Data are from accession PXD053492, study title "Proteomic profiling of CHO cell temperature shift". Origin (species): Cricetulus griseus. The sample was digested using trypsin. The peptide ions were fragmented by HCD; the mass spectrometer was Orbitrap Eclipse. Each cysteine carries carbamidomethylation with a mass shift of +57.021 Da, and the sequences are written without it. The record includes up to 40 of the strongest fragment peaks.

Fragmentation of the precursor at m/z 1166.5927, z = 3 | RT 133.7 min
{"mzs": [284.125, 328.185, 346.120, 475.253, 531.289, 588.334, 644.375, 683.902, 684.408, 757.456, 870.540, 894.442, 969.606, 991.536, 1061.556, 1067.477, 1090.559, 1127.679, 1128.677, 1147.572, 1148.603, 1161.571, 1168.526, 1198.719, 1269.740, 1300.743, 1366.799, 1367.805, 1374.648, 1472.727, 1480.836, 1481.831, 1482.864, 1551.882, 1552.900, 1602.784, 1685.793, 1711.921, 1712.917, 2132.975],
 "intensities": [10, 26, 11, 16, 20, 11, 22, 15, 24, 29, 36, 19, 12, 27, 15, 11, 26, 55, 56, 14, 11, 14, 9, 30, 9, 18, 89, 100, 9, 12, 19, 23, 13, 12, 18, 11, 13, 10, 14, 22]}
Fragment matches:
  531.289 y_4
  644.375 y_5 +L
  757.456 y_6 +L
  870.540 y_7 +I
  969.606 y_8 +V
  1127.679 y_10 +GT
  1198.719 y_11 +A
  1269.740 y_12 +A
  1366.799 y_13 +P
  683.902 y_13(2+)
  1480.836 y_14 +N
  1551.882 y_15 +A
  1711.921 y_16 +C
  328.185 b_3 +DVL
  475.253 b_4 +F
  588.334 b_5 +L
  1090.559 b_9
  1147.572 b_10 +G
  1472.727 b_13 +PEV
  284.125 internal GPE
  684.408 y_13(2+) isotope
  1128.677 y_10 isotope
  1367.805 y_13 isotope
  1481.831 y_14 isotope
  1712.917 y_16 isotope
Possible identities:
#1 DVLFLKDCVGPEVENACANPAAGTVILLENLR	99%
Precursor error: -3.8 ppm | Cleavages seen: 18 of 31 | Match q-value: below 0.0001 | Observed mass: 3496.756 Da | Stretches of unproven order: D1-L3, K6-V9, P11-V13, E14-A16, G23-T24, E29-R32